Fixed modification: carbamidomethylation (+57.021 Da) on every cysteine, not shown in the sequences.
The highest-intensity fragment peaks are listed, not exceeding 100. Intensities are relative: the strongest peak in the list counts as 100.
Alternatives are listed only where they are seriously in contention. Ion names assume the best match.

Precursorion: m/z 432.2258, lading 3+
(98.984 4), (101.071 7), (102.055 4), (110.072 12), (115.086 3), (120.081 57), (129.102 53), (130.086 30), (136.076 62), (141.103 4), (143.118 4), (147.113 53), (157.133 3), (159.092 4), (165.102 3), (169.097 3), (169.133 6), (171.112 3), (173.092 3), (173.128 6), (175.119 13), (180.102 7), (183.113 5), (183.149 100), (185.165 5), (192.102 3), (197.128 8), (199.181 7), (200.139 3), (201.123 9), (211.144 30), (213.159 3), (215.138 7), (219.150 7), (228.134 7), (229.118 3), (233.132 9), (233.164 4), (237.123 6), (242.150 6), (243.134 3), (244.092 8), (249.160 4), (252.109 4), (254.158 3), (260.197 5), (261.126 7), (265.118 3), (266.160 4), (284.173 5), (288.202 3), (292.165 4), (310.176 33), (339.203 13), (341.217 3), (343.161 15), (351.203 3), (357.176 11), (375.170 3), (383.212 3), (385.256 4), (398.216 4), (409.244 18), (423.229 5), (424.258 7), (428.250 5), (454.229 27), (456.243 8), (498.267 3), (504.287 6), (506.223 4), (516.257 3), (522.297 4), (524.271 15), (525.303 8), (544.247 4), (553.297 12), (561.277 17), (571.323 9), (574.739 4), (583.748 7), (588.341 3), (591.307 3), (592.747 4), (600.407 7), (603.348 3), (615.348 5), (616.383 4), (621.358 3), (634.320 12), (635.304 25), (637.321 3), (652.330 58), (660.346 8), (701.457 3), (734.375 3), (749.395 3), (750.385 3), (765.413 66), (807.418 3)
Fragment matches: 110.072 = imm(H), 120.081 = imm(F), 129.102 = y1-H2O, 130.086 = y1-NH3, 136.076 = imm(Y), 147.113 = y1, 197.128 = b2-CH4SO, 228.134 = int. IGG, 233.132 = a2, 261.126 = b2, 266.160 = y2-H2O, 284.173 = y2, 341.217 = int. IGGL, 375.170 = b4, 383.212 = y10^3, 398.216 = y3, 424.258 = b5-CH4SO, 544.247 = y4-NH3, 561.277 = y4, 571.323 = b6-CH4SO, 660.346 = y5, 807.418 = y6
Putative peptide: M(ox)IGGLFVYNHK
How sure: confident, 99%
Mods: oxidation on M1 | Elemental formula: C60H91N15O15S | Calculated monoisotopic mass: 1293.6540 Da | Mass error: +1.2 ppm | Intensity explained: 34% | Source protein: MHD domain-containing protein (100114041, A0A7M7QWJ2) | Measured neutral mass: 1293.656 Da | Residues the ladder does not order: none

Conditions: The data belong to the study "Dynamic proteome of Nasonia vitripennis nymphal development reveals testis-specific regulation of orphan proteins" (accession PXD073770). Material from Nasonia vitripennis was analysed. The proteins were cleaved with trypsin. Tandem mass spectra were obtained on Q Exactive HF.